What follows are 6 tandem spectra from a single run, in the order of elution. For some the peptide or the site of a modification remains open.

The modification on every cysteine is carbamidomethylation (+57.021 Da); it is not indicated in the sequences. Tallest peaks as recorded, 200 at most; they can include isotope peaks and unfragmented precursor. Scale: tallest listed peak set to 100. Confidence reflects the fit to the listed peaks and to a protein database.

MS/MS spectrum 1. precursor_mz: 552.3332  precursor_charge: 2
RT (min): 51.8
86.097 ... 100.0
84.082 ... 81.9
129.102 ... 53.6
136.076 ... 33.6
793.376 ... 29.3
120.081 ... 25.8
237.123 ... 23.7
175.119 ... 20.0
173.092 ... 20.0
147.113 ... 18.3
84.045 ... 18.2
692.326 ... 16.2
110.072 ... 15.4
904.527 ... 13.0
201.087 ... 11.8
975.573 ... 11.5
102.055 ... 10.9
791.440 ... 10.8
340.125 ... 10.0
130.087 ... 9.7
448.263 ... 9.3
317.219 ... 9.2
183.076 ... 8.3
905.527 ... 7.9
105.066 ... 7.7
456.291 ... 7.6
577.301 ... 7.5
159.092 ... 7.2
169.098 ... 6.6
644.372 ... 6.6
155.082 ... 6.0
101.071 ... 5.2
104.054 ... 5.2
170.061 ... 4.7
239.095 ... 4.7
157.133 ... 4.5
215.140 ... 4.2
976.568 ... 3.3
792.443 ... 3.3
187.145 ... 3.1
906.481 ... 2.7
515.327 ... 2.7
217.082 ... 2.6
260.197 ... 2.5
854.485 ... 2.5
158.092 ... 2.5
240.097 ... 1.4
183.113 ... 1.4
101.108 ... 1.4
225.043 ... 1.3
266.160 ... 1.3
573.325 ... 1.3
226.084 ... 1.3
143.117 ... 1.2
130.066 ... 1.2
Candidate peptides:
1) KALFEVLQR (confident)
Calculated monoisotopic mass: 1102.6499 Da
Precursor error: +1.8 ppm
Interpreted peaks: 84.045 [imm E-H2O], 84.082 [imm K-NH3], 86.097 [imm L/I], 101.071 [imm Q], 101.108 [a(1)], 102.055 [imm E], 120.081 [imm F], 158.092 [y(1)-NH3], 175.119 [y(1)], 183.113 [b(2)-NH3], 515.327 [y(4)], 644.372 [y(5)], 791.440 [y(6)], 792.443 [y(6) 13C], 904.527 [y(7)], 905.527 [y(7) 13C]

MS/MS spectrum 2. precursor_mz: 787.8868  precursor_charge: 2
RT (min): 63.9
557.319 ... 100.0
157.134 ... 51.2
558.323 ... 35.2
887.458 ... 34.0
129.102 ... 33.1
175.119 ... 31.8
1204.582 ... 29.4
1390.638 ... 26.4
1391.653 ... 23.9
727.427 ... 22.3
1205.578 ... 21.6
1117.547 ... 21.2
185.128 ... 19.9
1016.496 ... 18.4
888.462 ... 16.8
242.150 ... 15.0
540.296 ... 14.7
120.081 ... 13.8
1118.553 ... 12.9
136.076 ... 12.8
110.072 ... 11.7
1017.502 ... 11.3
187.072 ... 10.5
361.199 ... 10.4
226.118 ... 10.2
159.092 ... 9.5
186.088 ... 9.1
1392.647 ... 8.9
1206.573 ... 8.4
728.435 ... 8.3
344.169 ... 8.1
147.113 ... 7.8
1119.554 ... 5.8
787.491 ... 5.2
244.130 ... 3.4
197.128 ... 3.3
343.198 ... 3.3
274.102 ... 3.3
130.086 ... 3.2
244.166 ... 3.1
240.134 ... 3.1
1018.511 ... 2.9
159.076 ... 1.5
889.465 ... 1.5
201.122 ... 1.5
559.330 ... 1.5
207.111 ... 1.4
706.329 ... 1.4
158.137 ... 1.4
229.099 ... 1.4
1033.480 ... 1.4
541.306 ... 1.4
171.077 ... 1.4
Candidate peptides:
1) AIGESTECGIPVWR (confident)
Calculated monoisotopic mass: 1573.7559 Da
Precursor error: +2.0 ppm
Interpreted peaks: 157.134 [a(2)], 158.137 [a(2) 13C], 159.076 [int(GE-CO)], 159.092 [imm W], 175.119 [y(1)], 185.128 [b(2)], 187.072 [int(GE)], 197.128 [int(PV)], 242.150 [b(3)], 274.102 [int(GES)], 344.169 [y(2)-NH3], 361.199 [y(2)], 540.296 [y(4)-NH3], 557.319 [y(4)], 558.323 [y(4) 13C], 559.330 [y(4) 13C2], 727.427 [y(6)], 728.435 [y(6) 13C], 887.458 [y(7)], 888.462 [y(7) 13C], 889.465 [y(7) 13C2], 1016.496 [y(8)], 1017.502 [y(8) 13C], 1018.511 [y(8) 13C2], 1117.547 [y(9)], 1118.553 [y(9) 13C], 1119.554 [y(9) 13C2], 1204.582 [y(10)], 1205.578 [y(10) 13C], 1206.573 [y(10) 13C2], 1390.638 [y(12)], 1391.653 [y(12) 13C], 1392.647 [y(12) 13C2]

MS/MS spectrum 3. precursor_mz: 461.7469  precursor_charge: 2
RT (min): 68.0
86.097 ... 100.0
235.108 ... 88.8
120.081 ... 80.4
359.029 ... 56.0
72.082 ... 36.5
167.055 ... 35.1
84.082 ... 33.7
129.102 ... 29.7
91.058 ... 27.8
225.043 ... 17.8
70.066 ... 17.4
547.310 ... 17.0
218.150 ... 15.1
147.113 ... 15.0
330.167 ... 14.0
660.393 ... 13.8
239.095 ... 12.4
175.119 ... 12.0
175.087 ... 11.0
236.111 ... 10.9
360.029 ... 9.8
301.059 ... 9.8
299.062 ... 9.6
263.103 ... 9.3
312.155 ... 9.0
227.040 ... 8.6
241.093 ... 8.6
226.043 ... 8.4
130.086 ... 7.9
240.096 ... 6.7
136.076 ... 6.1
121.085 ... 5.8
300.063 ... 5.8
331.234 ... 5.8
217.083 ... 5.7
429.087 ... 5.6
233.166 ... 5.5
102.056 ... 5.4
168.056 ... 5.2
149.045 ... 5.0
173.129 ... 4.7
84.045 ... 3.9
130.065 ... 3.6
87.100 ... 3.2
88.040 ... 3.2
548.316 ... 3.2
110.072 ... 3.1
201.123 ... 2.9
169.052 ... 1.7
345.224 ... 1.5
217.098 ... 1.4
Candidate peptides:
1) DFLSELAK (confident)
Calculated monoisotopic mass: 921.4807 Da
Precursor error: -1.6 ppm
Interpreted peaks: 84.045 [imm E-H2O], 84.082 [imm K-NH3], 86.097 [imm L/I], 87.100 [imm L/I 13C], 88.040 [a(1)], 102.056 [imm E], 120.081 [imm F], 121.085 [imm F 13C], 129.102 [y(1)-H2O], 130.086 [y(1)-NH3], 147.113 [y(1)], 201.123 [y(2)-NH3], 217.083 [int(SE)], 218.150 [y(2)], 235.108 [a(2)], 236.111 [a(2) 13C], 263.103 [b(2)], 312.155 [int(LSE-H2O)], 330.167 [int(LSE)], 331.234 [y(3)], 547.310 [y(5)], 548.316 [y(5) 13C], 660.393 [y(6)]

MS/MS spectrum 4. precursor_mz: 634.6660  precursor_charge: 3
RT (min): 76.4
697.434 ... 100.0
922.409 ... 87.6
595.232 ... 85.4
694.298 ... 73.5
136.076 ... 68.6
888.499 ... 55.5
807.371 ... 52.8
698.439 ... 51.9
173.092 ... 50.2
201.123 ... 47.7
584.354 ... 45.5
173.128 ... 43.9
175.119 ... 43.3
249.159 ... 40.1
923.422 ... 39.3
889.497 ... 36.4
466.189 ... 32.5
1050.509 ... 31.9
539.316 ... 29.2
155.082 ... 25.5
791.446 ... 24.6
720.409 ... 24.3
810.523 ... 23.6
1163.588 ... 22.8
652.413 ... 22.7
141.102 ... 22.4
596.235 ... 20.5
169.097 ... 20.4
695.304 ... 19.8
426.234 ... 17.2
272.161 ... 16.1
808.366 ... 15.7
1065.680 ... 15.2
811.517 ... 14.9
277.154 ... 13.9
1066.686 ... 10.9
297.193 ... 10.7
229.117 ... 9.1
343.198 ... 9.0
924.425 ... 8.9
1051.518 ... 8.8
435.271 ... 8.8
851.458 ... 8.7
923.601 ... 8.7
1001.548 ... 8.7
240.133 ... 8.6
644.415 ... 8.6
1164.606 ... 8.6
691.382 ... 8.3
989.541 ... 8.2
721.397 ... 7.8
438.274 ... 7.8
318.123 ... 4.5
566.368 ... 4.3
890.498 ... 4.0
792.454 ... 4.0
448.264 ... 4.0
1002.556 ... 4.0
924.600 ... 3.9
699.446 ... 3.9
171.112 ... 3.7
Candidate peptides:
1) EAPAKEILKDLVEMCR (confident)
Calculated monoisotopic mass: 1900.9751 Da
Precursor error: +0.6 ppm
Interpreted peaks: 173.092 [a(2)], 175.119 [y(1)], 240.133 [b(5)-H2O++], 297.193 [int(PAK)], 318.123 [y(2)-NH3], 426.234 [int(PAKE)], 466.189 [y(3)], 539.316 [int(PAKEI)], 595.232 [y(4)], 596.235 [y(4) 13C], 694.298 [y(5)], 695.304 [y(5) 13C], 851.458 [y(14)++], 922.409 [y(7)], 1050.509 [y(8)], 1051.518 [y(8) 13C], 1163.588 [y(9)]

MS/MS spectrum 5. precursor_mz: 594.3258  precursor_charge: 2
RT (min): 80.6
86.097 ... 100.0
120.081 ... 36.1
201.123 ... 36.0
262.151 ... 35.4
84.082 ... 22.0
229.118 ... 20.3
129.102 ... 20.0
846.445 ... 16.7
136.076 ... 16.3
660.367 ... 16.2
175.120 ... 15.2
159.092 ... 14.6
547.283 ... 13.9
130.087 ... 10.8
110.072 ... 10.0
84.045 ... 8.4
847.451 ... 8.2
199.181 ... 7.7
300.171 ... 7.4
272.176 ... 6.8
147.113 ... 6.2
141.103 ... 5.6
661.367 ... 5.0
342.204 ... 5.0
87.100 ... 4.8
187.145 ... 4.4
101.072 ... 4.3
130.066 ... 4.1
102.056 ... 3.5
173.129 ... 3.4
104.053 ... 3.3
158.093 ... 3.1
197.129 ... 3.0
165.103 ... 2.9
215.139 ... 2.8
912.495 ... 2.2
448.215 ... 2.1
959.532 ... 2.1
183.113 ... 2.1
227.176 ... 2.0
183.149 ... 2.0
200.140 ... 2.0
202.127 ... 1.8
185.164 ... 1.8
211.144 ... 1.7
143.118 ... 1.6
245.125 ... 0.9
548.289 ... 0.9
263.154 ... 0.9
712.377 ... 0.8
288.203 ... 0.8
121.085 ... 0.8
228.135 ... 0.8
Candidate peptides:
1) DIIWLVADSR (confident)
Calculated monoisotopic mass: 1186.6346 Da
Precursor error: +2.0 ppm
Interpreted peaks: 86.097 [imm L/I], 87.100 [imm L/I 13C], 158.093 [y(1)-NH3], 159.092 [imm W], 175.120 [y(1)], 199.181 [int(II-CO)], 201.123 [a(2)], 202.127 [a(2) 13C], 227.176 [int(II)], 229.118 [b(2)], 245.125 [y(2)-NH3], 262.151 [y(2)], 263.154 [y(2) 13C], 272.176 [int(IW-CO)], 300.171 [int(IW)], 342.204 [b(3)], 448.215 [y(4)], 547.283 [y(5)], 548.289 [y(5) 13C], 660.367 [y(6)], 661.367 [y(6) 13C], 846.445 [y(7)], 847.451 [y(7) 13C], 959.532 [y(8)]

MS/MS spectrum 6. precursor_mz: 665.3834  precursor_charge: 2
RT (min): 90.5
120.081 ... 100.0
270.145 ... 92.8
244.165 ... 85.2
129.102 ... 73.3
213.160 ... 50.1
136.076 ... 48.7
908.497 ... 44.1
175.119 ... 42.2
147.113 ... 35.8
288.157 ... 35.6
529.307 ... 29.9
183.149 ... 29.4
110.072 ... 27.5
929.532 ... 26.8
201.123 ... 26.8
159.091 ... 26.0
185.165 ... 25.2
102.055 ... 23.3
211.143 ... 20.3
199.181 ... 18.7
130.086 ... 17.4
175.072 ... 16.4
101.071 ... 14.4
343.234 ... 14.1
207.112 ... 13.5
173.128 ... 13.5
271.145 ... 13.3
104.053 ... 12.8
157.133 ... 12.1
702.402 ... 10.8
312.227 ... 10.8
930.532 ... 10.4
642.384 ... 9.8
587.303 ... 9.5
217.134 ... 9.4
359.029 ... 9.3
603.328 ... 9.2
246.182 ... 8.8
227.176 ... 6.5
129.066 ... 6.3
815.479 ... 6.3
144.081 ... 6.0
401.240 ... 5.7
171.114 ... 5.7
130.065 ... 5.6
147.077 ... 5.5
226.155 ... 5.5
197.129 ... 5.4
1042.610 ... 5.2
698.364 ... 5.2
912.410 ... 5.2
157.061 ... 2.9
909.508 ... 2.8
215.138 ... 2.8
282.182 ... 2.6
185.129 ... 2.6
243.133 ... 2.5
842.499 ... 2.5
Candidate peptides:
1) SSLLSSLLGEVPK (likely)
2) SSLLSSILGEVPK (unlikely)
I/L variants: identical fragment masses.
Interpreted peaks, assuming the first: 102.055 [imm E], 129.102 [y(1)-H2O], 130.086 [y(1)-NH3], 147.077 [a(2)], 147.113 [y(1)], 157.061 [b(2)-H2O], 175.072 [b(2)], 226.155 [y(2)-H2O], 244.165 [y(2)], 270.145 [b(3)-H2O], 271.145 [b(3)-H2O 13C], 288.157 [b(3)], 343.234 [y(3)], 401.240 [b(4)], 642.384 [y(6)], 842.499 [y(8)], 929.532 [y(9)], 930.532 [y(9) 13C], 1042.610 [y(10)]

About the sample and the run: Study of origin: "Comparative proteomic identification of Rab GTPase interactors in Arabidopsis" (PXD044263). The sample originates from Arabidopsis thaliana. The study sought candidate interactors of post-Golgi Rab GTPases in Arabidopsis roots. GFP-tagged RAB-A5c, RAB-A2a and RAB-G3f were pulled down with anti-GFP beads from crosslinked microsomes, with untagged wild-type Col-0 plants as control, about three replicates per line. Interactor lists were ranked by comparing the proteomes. Liquid-grown seedling roots treated with NAA; DTSSP crosslinking, microsome solubilisation in CHAPS, anti-GFP magnetic bead co-IP; short SDS-PAGE, in-gel trypsin digestion; C18 nanoLC 60 min gradient, Q Exactive HF, top-12 HCD. Sample details: strain: Col-0; material: roots; treatment: naphthyl acetic acid; dose: 5 µM; time: 3 days after treatment (17 days growth); medium: 0.3x Murashige and Skoog, 1% sucrose, liquid; extract: anti-GFP co-immunoprecipitation of crosslinked microsomes. Protease used: trypsin.